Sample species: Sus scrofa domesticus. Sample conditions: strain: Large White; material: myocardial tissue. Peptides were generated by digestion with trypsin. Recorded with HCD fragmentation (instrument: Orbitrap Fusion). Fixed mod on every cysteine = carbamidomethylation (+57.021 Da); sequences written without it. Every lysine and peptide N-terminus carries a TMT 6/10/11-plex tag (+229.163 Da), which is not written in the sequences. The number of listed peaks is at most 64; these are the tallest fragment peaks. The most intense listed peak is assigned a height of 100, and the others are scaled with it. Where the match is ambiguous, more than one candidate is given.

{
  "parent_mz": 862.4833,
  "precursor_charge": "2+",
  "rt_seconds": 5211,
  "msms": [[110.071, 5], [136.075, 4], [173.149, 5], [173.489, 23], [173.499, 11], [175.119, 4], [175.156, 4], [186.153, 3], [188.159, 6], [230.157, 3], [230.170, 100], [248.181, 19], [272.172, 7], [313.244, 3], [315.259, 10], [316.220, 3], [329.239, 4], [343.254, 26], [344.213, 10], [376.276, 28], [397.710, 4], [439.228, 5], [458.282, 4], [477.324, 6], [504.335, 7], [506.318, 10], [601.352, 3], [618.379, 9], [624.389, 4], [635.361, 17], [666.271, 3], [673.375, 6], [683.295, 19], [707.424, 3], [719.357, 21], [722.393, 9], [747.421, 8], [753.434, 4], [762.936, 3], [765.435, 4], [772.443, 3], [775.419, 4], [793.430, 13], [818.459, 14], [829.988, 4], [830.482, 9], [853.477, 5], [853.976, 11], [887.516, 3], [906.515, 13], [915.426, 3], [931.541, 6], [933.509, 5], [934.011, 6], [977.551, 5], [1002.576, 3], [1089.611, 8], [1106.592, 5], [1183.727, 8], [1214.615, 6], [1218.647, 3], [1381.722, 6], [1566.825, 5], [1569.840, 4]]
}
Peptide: LYESALAENQK (confident)
PTMs: only the fixed ones
Chemical formula: C71[13C]8H128N16[15N]2O24
Calculated mass: 1722.9558 Da
Error: -2.2 ppm
Matched intensity: 57%
Backbone bonds with an ion: 10 of 10
Precursor neutral mass: 1722.952 Da
Identified fragments:
136.075 → immonium Y
230.170 → whole tag
315.259 → a_1
343.254 → b_1
376.276 → y_1
504.335 → y_2
506.318 → b_2
601.352 → y_3-NH3
618.379 → y_3
635.361 → b_3
722.393 → b_4
747.421 → y_4
765.435 → a_5
775.419 → b_5-H2O
793.430 → b_5
818.459 → y_5
853.477 → p-H2O++
853.976 → p-NH3++
906.515 → b_6
931.541 → y_6
977.551 → b_7
1002.576 → y_7
1089.611 → y_8
1106.592 → b_8
1218.647 → y_9
1381.722 → y_10